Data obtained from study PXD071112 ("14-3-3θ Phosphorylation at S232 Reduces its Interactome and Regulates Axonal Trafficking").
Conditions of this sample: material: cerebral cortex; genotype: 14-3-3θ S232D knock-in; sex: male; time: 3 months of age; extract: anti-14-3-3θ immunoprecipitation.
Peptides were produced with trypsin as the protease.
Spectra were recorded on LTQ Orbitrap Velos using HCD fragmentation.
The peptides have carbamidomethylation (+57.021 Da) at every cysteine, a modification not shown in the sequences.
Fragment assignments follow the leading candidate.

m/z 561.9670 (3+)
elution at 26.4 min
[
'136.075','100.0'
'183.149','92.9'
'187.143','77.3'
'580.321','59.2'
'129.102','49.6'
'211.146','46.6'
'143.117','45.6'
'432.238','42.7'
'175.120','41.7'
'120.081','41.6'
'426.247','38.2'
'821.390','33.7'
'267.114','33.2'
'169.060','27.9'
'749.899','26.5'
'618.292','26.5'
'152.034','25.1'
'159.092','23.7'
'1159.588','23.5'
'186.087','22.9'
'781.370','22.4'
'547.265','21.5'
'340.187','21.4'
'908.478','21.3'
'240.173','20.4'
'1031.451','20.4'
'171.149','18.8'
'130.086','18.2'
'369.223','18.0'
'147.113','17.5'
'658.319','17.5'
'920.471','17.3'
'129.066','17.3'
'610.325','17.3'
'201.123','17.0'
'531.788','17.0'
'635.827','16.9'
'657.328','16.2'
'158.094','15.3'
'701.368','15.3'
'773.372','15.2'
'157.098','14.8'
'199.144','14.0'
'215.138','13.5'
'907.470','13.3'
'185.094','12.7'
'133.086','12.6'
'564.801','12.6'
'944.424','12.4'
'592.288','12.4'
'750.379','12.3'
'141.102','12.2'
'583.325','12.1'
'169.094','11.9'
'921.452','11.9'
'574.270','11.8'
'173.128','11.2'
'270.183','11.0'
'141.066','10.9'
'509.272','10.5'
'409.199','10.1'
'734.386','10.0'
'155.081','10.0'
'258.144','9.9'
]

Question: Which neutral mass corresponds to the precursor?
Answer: Take the m/z, subtract 1.00728, multiply what remains by 3, and you get 1682.879 Da.

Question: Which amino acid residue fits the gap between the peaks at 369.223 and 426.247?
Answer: The interval measures 57.024 and matches glycine (G), residue mass 57.021.

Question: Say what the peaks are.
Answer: 136.08 (Imm-Y) | 158.09 (a2) | 169.06 (b2-NH3) | 175.12 (y1) | 186.09 (b2) | 340.19 (internal-PLE) | 369.22 (y3) | 426.25 (y4) | 531.79 (y9²⁺) | 580.32 (y10²⁺) | 635.83 (y11-H2O²⁺) | 701.37 (y12²⁺) | 734.39 (internal-PK(me)VYTM) | 749.90 (y13²⁺) | 821.39 (y7) | 920.47 (y8)

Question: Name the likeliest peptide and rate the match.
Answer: GQPLEPK(me)VYTMGPPR
Reliability: 85%
Other candidates: other (prob. 15%)

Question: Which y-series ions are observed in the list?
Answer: y1, y3, y4, y7, y8, y9, y10, y12 and y13.

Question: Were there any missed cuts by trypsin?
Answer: None.

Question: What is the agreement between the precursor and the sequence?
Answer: Calculation gives m/z 561.9677, hence an error of -1.3 ppm.